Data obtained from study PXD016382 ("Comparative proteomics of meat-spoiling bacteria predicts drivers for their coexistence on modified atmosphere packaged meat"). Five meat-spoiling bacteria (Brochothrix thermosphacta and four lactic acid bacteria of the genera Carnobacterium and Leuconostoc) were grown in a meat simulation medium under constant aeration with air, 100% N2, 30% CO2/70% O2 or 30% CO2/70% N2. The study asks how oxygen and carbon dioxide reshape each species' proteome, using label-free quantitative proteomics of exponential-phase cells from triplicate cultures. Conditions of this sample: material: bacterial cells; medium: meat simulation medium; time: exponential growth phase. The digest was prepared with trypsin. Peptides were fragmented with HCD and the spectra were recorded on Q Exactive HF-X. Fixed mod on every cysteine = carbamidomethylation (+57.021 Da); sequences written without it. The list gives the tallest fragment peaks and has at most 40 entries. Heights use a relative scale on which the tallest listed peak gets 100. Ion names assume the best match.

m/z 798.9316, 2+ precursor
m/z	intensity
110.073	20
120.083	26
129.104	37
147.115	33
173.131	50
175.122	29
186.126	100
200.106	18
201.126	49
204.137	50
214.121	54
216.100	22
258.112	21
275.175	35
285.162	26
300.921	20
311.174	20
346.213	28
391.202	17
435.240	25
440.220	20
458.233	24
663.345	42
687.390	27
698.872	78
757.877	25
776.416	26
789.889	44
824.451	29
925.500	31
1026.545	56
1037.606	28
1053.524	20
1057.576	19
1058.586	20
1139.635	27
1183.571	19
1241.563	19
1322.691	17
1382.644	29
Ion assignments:
- 110.073: imm H
- 129.104: y1-H2O
- 147.115: y1
- 173.131: a2
- 186.126: y2-H2O
- 200.106: int. AQ
- 201.126: b2
- 204.137: y2
- 214.121: int. AAA
- 258.112: int. AGE
- 275.175: y3
- 285.162: int. AAAA
- 311.174: b4-H2O
- 346.213: y4
- 440.220: b5-H2O
- 458.233: b5
- 663.345: y14^2
- 687.390: y8
- 698.872: y15^2
- 824.451: y9
- 925.500: y10
- 1026.545: y11
- 1139.635: y12
- 1322.691: b14
Best candidate: SIAGEITTHAQAAAAGK - 0.99
Calculated monoisotopic mass: 1595.8267 Da | Share of listed intensity explained: 70% | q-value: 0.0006 | Taxon: Carnobacterium maltaromaticum | Observed mass: 1595.849 Da | Peptide ends: one end was not made by the enzyme | Order not shown by the fragments: S1-I2, G4-E5, A10-A13